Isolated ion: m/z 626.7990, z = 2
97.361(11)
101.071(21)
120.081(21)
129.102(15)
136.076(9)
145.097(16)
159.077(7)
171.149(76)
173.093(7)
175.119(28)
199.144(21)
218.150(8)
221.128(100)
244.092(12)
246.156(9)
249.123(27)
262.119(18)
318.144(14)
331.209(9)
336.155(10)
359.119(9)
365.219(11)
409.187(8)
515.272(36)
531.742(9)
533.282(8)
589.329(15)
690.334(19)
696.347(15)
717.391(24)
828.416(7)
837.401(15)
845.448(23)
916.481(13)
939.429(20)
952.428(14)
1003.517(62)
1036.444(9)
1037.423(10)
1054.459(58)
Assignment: VVDNEYW[+15.9949]GVR
Probability correct: 90%
PTMs: oxidation on W7
Elemental formula: C56H81N15O18
Share of listed intensity explained: 37%
Backbone bonds with an ion: 6 of 9
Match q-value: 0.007
From protein: Small ribosomal subunit protein bS6 (rpsF, A1B0F8)
Species: Paracoccus denitrificans
Residues the ladder does not order: N4-E5, G8-V9
Matched peaks:
mz,ion
136.076,imm Y
171.149,a2
175.119,y1
199.144,b2
331.209,y3
359.119,internal-DNE
515.272,y4-18
533.282,y4
696.347,y5
939.429,y7
1036.444,y8-18
1037.423,y8-17
1054.459,y8

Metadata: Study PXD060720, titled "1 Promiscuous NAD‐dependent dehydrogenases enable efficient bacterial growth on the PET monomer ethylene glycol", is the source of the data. Sample species: Paracoccus denitrificans SD1. Sample conditions: material: cells. Digestion protease: trypsin. The instrument in this experiment was Orbitrap Exploris 480; ions were fragmented by HCD.